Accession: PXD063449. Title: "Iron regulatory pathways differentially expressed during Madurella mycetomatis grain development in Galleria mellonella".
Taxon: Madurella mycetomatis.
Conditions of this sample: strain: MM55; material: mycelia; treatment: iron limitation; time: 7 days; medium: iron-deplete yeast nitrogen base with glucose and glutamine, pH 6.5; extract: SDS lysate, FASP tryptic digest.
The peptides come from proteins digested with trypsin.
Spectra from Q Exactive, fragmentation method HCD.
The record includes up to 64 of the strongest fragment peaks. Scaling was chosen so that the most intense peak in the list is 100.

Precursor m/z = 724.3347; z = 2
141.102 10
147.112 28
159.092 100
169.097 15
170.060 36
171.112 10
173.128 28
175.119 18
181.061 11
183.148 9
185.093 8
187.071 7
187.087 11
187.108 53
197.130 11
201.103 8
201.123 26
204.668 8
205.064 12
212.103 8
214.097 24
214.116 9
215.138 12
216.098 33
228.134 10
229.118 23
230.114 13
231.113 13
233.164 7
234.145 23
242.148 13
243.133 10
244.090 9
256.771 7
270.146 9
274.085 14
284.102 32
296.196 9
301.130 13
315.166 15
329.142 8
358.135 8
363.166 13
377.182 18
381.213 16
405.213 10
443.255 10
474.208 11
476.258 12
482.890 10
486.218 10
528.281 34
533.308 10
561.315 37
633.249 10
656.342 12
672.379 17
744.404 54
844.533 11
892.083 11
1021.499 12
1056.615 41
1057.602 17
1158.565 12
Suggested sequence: WNNEFTQFFSK [near certain, 99%]
Modifications: none
Elemental formula: C69H90N16O19
Precursor error: -1.4 ppm
Matched intensity: 25%
Cleavages seen: 6 of 10
Organism: Madurella mycetomatis
Neutral mass: 1446.655 Da
Termini: one end was not made by the enzyme
Annotation: 147.112 is y(1) | 234.145 is y(2) | 381.213 is y(3) | 528.281 is y(4) | 656.342 is y(5) | 301.130 is b(2) | 284.102 is b(2)-NH3 | 358.135 is int(NNE) | 377.182 is int(FTQ) | 159.092 is Imm-W